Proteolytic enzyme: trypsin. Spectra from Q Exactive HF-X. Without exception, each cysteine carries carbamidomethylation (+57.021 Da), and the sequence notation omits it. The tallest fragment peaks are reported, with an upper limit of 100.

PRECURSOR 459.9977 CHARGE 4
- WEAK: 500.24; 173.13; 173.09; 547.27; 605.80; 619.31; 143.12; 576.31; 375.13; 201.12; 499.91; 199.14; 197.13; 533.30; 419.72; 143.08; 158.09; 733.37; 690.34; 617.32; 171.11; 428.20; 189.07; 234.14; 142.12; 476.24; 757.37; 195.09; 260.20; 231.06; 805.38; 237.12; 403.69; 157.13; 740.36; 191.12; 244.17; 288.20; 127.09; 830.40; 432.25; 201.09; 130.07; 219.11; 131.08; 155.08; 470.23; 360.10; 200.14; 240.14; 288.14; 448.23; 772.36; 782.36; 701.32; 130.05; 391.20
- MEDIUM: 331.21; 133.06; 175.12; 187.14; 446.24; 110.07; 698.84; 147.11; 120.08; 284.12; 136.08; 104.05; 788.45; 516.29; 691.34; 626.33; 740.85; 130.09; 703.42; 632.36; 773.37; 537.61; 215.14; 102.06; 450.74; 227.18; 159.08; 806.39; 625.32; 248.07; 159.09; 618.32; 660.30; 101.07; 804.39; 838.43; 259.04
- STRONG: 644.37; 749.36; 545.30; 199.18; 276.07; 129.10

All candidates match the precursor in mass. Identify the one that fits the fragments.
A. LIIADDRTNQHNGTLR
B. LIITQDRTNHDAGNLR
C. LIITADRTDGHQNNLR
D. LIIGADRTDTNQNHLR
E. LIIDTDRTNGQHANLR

C (LIITADRTDGHQNNLR). A count of matched b and y ions gives 8 for A, 7 for B, 12 for C, 7 for D and 6 for E.

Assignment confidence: confident
Peak assignments: y1 at 175.12 | y2 at 288.20 | y4 at 516.29 | y6^2 at 391.20 | y7 at 838.43 | y7^2 at 419.72 | y10^2 at 605.80 | y12^2 at 698.84 | y13^2 at 749.36 | y13^3 at 499.91 | y14^3 at 537.61 | b2 at 227.18 | y1-17 at 158.09 | y13-18^2 at 740.36 | y13-17^2 at 740.85 | a2 at 199.18 | internal-QNNL at 470.23 | Q immonium at 101.07 | H immonium at 110.07 | y13^3 iso1 at 500.24